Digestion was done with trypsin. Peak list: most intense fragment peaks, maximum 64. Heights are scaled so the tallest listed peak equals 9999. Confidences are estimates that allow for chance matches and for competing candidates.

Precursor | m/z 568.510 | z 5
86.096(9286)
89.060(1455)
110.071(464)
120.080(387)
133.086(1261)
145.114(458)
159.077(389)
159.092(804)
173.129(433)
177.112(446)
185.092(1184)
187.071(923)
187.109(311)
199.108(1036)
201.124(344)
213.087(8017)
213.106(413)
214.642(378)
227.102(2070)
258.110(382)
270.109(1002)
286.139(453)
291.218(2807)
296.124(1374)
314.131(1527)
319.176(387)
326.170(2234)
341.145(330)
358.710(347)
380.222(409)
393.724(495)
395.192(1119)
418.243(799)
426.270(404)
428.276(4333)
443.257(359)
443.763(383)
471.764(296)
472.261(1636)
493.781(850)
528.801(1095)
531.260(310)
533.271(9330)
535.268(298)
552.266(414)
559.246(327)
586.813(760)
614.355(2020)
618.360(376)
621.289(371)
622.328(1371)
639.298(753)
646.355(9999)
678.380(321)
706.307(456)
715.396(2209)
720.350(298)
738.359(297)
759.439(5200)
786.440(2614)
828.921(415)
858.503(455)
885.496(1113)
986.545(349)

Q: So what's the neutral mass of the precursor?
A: 2837.514 Da, where the mass equals 5 times (m/z − 1.00728).

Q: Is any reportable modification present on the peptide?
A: Yes. To be listed: an iTRAQ 4-plex tag on the N-terminus and an iTRAQ 4-plex tag on K24.

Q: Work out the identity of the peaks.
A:
m/z 291.22: y1+
m/z 428.28: y2+
m/z 214.64: y2++
m/z 614.36: y3+
m/z 715.40: y4+
m/z 786.44: y5+
m/z 393.72: y5++
m/z 885.50: y6+
m/z 443.26: y6++
m/z 986.55: y7+
m/z 493.78: y7++
m/z 586.81: y9++
m/z 622.33: y10++
m/z 319.18: b2+
m/z 418.24: b3+
m/z 533.27: b4+
m/z 646.36: b5+
m/z 759.44: b6+
m/z 858.50: b7+
m/z 618.36: a5+
m/z 159.08: internal-AD-CO
m/z 173.13: internal-TV-CO
m/z 185.09: internal-PD-CO
m/z 187.07: internal-AD
m/z 187.11: internal-SV
m/z 199.11: internal-PE-CO
m/z 201.12: internal-TV
m/z 213.09: internal-PD
m/z 227.10: internal-PE
m/z 258.11: internal-ADA
m/z 286.14: internal-VAD
m/z 326.17: internal-PDL
m/z 552.27: internal-PDLPE
m/z 639.30: internal-PDLPES
m/z 86.10: L/I immonium
m/z 110.07: H immonium
m/z 159.09: W immonium
m/z 443.76: y6++ M+1

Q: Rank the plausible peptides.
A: [iTRAQ4plex]-SSVDILVPDLPESVADATVATWHK[iTRAQ4plex], probability 0.99

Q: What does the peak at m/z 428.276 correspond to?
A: That's y2+ at m/z 428.276, in other words the last 2 residues (HK), charge 1+.